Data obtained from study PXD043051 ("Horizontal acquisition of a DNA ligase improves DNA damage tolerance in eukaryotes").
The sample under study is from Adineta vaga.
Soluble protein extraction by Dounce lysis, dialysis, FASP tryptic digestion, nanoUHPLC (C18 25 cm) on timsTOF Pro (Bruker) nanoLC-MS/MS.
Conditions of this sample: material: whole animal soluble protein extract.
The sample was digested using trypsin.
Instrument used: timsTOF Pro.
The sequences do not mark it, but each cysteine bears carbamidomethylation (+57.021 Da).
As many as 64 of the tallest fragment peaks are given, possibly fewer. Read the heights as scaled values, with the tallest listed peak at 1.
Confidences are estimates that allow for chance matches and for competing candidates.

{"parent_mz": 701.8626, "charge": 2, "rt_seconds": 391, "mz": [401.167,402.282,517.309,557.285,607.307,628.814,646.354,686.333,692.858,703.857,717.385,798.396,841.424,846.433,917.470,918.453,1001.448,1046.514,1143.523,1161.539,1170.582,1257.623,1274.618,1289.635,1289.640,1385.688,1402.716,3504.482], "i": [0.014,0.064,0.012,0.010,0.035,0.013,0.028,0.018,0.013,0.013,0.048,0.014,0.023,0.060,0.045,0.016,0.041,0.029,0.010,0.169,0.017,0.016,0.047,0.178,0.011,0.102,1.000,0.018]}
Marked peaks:
parent 1402.716
y11 1289.635
y10 1161.539
y3 402.282
y7 846.433
y6 717.385
y8 917.470
b9 1001.448
y9 1046.514
y5 646.354
b6 686.333
int(EAEA) 401.167
parent-H2O^2 692.858
b11^2 628.814
y4 517.309
y10-H2O 1143.523
Peptide matches:
- IKDEAEAEDVRK (0.99)
Calculated monoisotopic mass: 1401.7100 Da | Error: +0.5 ppm | Cleavages seen: 10 of 11 | Observed mass: 1401.711 Da | Residues whose order the peaks leave open: V10-R11